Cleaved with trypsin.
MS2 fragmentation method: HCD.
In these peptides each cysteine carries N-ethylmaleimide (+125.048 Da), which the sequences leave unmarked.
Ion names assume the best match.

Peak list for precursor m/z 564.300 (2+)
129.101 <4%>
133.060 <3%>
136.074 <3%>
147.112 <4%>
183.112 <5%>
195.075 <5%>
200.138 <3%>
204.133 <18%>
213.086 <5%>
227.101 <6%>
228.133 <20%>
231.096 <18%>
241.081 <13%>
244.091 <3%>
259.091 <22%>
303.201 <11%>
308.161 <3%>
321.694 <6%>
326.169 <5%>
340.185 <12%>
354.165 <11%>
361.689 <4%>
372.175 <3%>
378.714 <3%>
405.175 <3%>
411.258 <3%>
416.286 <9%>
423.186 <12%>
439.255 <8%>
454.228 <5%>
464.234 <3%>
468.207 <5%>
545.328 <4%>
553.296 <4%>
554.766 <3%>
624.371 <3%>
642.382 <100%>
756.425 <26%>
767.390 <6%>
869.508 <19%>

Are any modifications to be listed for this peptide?
No reportable modification.

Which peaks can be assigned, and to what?
147.112 -> y1, 204.133 -> y2, 303.201 -> y3, 416.286 -> y4, 545.328 -> y5, 642.382 -> y6, 321.694 -> y6^2, 756.425 -> y7, 378.714 -> y7^2, 869.508 -> y8, 259.091 -> b2, 372.175 -> b3, 129.101 -> y1-18, 624.371 -> y6-18, 241.081 -> b2-18, 354.165 -> b3-18, 468.207 -> b4-18, 231.096 -> a2, 200.138 -> internal LN-28, 227.101 -> internal PE, 228.133 -> internal LN, 340.185 -> internal PEL, 439.255 -> internal PELV, 454.228 -> internal ELNP

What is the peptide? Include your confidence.
EELNPELVGK
How sure: very strong, 99%

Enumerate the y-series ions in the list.
y1, y2, y3, y4, y5, y6, y7 and y8.